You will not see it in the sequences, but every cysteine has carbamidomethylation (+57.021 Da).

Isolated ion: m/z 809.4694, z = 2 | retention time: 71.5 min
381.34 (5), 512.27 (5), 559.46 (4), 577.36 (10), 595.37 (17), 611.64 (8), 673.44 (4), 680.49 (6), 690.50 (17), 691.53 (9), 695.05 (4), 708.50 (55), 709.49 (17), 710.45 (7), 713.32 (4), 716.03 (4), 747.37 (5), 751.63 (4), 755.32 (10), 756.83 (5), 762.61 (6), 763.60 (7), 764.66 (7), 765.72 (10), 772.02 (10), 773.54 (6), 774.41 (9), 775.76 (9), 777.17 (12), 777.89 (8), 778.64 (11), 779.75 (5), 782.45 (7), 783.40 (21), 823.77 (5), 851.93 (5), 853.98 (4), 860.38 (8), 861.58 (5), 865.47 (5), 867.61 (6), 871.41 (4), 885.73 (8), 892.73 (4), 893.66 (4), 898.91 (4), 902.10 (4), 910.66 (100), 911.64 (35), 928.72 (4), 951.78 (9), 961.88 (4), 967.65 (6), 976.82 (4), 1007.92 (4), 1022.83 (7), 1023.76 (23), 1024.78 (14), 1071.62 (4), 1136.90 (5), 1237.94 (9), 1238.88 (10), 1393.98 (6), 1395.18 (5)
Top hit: SHGVTIIPPLQNTLK, confident
Elemental formula: C73H124N20O21
Monoisotopic mass: 1616.9250 Da
Error: -0.5 ppm
Backbone bonds with an ion: 5 of 14
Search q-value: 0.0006
Neutral mass: 1616.924 Da
Peak identities: 381.34 b(4) | 577.36 b(6)-18 | 595.37 b(6) | 690.50 b(7)-18 | 691.53 b(7)-18 13C | 708.50 b(7) | 709.49 b(7) 13C | 892.73 y(8)-18 | 893.66 y(8)-17 | 910.66 y(8) | 911.64 y(8) 13C | 1023.76 y(9) | 1024.78 y(9) 13C | 1136.90 y(10) | 1237.94 y(11) | 1393.98 y(13) | 1395.18 y(13) 13C

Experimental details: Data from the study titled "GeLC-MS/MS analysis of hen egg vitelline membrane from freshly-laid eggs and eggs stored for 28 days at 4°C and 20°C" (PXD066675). Source species: Gallus gallus. The sample: strain: Lohmann Tradition laying hens; material: egg vitelline membrane; time: 28 days storage; treatment: storage at 20 °C. The proteins were cleaved with trypsin. Data were collected on LTQ Orbitrap Velos. Fragment m/z values are accurate only to about 0.5.